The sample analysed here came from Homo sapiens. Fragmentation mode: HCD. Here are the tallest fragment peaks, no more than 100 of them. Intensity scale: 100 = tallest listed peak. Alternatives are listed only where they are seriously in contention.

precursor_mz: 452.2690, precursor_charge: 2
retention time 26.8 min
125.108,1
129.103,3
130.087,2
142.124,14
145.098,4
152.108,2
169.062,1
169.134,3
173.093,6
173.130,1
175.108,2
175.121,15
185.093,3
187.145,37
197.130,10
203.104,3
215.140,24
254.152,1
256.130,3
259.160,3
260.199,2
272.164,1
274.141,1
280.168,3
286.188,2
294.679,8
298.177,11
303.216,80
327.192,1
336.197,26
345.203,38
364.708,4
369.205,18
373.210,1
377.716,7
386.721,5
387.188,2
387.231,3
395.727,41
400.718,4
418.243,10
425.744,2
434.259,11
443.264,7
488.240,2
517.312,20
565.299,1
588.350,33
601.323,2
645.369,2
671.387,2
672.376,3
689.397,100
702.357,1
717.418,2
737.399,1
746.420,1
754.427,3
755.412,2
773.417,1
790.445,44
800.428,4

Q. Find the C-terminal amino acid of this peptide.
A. R, that is, arginine.

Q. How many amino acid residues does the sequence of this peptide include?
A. Residue count: 8.

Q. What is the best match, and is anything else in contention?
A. ITTAVDKR
Probability: 0.99

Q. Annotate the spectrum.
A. 145.098 (TA-CO internal), 173.093 (TA internal), 175.108 (TT-CO internal), 175.121 (y(1)), 185.093 (TT-H2O internal), 187.145 (a(2)), 197.130 (b(2)-H2O), 203.104 (TT internal), 215.140 (b(2)), 254.152 (TAV-H2O internal), 256.130 (TTA-H2O internal), 259.160 (y(4) 2+), 272.164 (TAV internal), 274.141 (TTA internal), 286.188 (y(2)-NH3), 294.679 (y(5) 2+), 298.177 (b(3)-H2O), 303.216 (y(2)), 336.197 (y(6)-H2O 2+), 345.203 (y(6) 2+), 373.210 (TTAV internal), 386.721 (y(7)-H2O 2+), 387.188 (TAVD internal), 395.727 (y(7) 2+), 418.243 (y(3)), 443.264 (p-H2O 2+), 517.312 (y(4)), 588.350 (y(5)), 601.323 (b(6)), 671.387 (y(6)-H2O), 672.376 (y(6)-NH3), 689.397 (y(6)), 773.417 (y(7)-NH3), 790.445 (y(7))

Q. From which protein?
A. Uridine-cytidine kinase-like 1 (UCKL1, Q9NWZ5), residues 504 to 511.

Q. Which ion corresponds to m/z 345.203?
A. m/z 345.203 is y(6) 2+: the last 6 residues (TAVDKR), charge 2+.